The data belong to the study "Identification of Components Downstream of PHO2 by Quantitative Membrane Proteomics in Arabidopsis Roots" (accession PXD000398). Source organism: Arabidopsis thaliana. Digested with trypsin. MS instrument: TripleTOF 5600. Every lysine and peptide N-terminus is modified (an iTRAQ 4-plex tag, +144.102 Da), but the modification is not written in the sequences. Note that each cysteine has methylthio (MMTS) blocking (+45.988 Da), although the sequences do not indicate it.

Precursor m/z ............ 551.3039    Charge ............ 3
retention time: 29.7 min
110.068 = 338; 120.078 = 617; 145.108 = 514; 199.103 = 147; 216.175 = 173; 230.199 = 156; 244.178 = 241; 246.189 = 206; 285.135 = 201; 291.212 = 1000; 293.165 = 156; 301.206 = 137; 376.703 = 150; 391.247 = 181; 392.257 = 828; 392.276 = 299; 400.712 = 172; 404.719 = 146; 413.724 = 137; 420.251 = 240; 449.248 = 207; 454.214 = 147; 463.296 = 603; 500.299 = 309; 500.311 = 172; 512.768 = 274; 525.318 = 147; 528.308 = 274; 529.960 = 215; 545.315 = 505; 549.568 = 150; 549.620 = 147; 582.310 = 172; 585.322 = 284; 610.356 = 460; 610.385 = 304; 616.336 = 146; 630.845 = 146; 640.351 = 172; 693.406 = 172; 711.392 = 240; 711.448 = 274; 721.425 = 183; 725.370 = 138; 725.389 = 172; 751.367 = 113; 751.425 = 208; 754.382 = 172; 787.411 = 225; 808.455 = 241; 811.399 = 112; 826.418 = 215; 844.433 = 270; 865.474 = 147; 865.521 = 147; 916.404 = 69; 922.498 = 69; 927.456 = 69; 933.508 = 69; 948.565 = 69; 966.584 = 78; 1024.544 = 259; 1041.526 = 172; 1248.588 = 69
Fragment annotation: 291.212: y1, 392.257: y2, 120.078: F immonium, 463.296: y3, 145.108: cleaved tag, 610.356: y4, 110.068: H immonium, 585.322: b4, 512.768: b9-H2O 2+, 528.308: b3, 844.433: b7, 1024.544: b9-H2O, 244.178: b1, 808.455: y6, 787.411: b6, 826.418: b7-H2O, 391.247: b2, 500.311: a3, 693.406: y5-H2O, 293.165: b4 2+, 865.474: y7, 413.724: b7-H2O 2+
Peptide candidates:
* VFHGTTGPTFATK	99%
Modified residues: only the fixed ones
Calculated mass: 1650.8973 Da
Share of listed intensity explained: 51%
Cleavages seen: 10 of 12
Precursor neutral mass: 1650.890 Da